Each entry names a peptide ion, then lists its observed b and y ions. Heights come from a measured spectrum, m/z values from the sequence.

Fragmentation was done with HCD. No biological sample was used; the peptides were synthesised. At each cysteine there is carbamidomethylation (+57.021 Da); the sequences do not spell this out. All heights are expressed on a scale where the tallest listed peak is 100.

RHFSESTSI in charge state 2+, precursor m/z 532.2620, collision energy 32
[932.422, 26] [b8],
[845.390, 65] [b7],
[744.342, 35] [b6],
[657.310, 55] [b5],
[441.236, 30] [b3],
[372.675, 35] [b6++],
[329.159, 39] [b5++],
[219.134, 100] [y2],
[132.102, 43] [y1]

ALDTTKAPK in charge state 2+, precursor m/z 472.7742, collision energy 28
[873.504, 3] [y8],
[760.420, 100] [y7],
[701.383, 5] [b7],
[645.393, 14] [y6],
[544.345, 9] [y5],
[443.298, 3] [y4],
[437.256, 22] [y8++],
[380.714, 26] [y7++],
[323.200, 5] [y6++],
[315.203, 6] [y3],
[300.155, 7] [b3],
[244.166, 14] [y2],
[185.128, 29] [b2],
[147.113, 10] [y1]

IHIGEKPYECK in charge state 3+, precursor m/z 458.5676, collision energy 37
[1010.461, 7] [y8],
[824.397, 6] [y6],
[696.302, 58] [y5],
[599.249, 28] [y4],
[562.276, 5] [y9++],
[550.298, 3] [b5],
[505.734, 6] [y8++],
[436.186, 18] [y3],
[421.256, 2] [b4],
[412.702, 4] [y6++],
[364.234, 12] [b3],
[348.655, 18] [y5++],
[307.143, 63] [y2],
[251.150, 100] [b2],
[147.113, 14] [y1]

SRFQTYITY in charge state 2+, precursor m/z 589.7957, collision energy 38
[997.510, 8] [b8],
[896.462, 33] [b7],
[783.378, 100] [b6],
[620.315, 51] [b5],
[519.267, 16] [b4],
[499.259, 3] [b8++],
[391.209, 7] [b3],
[310.661, 5] [b5++],
[283.129, 69] [y2],
[244.140, 12] [b2],
[182.081, 84] [y1]

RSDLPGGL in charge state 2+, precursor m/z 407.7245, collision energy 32
[683.347, 45] [b7],
[626.326, 32] [b6],
[569.304, 3] [b5],
[472.251, 89] [b4],
[359.167, 100] [b3],
[343.198, 20] [y4],
[313.666, 4] [b6++],
[285.156, 2] [b5++],
[246.145, 3] [y3],
[244.140, 2] [b2],
[189.123, 22] [y2],
[132.102, 34] [y1]

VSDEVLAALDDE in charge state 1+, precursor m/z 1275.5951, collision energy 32
[785.404, 6] [b8],
[714.367, 13] [b7],
[643.330, 13] [b6],
[562.235, 5] [y5],
[530.246, 26] [b5],
[491.198, 7] [y4],
[431.177, 100] [b4],
[378.114, 9] [y3],
[302.135, 17] [b3],
[263.087, 8] [y2],
[187.108, 5] [b2],
[148.060, 4] [y1]

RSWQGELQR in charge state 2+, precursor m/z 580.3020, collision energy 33
[1003.496, 75] [y8],
[985.485, 50] [b8],
[916.464, 33] [y7],
[857.426, 45] [b7],
[744.342, 100] [b6],
[730.384, 19] [y6],
[615.300, 16] [b5],
[602.326, 25] [y5],
[558.278, 25] [b4],
[545.304, 4] [y4],
[430.220, 8] [b3],
[429.217, 3] [b7++],
[416.262, 38] [y3],
[372.675, 6] [b6++],
[308.154, 4] [b5++],
[303.178, 6] [y2],
[244.140, 7] [b2],
[175.119, 92] [y1]